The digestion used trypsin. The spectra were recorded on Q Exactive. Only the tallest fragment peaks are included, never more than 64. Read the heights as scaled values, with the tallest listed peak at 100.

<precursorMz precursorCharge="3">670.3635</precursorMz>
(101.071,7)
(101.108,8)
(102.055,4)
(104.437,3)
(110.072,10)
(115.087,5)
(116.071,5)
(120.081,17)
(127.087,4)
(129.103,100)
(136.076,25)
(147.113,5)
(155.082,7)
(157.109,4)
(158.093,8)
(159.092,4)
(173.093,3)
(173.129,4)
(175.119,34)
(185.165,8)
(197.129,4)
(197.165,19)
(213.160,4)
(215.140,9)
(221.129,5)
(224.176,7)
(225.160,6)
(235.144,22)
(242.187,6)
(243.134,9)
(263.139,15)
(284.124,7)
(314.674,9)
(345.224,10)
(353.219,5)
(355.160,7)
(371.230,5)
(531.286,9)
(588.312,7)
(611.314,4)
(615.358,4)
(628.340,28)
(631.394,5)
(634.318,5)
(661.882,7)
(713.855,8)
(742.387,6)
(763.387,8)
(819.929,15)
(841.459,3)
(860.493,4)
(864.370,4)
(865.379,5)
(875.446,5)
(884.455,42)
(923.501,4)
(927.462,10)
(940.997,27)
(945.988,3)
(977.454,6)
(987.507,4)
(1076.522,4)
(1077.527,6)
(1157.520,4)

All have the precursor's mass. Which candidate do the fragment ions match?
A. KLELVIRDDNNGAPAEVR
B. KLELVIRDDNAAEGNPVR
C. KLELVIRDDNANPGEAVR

C, KLELVIRDDNANPGEAVR.

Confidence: high, 99%
Identified fragments:
175.12	y1 +R
345.22	y3 +AV
531.29	y5 +GE
628.34	y6 +P
314.67	y6++
742.39	y7 +N
927.46	y9 +NA
1157.52	y11 +DD
713.86	y13++ +IR
763.39	y14++ +V
819.93	y15++ +L
884.46	y16++ +E
941.00	y17++ +L
242.19	b2 +KL
371.23	b3 +E
157.11	y1-H2O
158.09	y1-NH3
611.31	y6-NH3
875.45	y16-H2O++
224.18	b2-H2O
225.16	b2-NH3
353.22	b3-H2O
101.11	a1
127.09	internal PG-CO
155.08	internal PG
185.17	internal LV-CO
213.16	internal LV
215.14	internal LE-CO
243.13	internal LE
284.12	internal PGE
355.16	internal PGEA
102.06	immonium E
Further peaks fit a co-eluting peptide: YVVLDDGTDVSR/2 at m/z 669.83, with b2 263.14, y6 634.32, y8 864.37, y9 977.45, y10 1076.52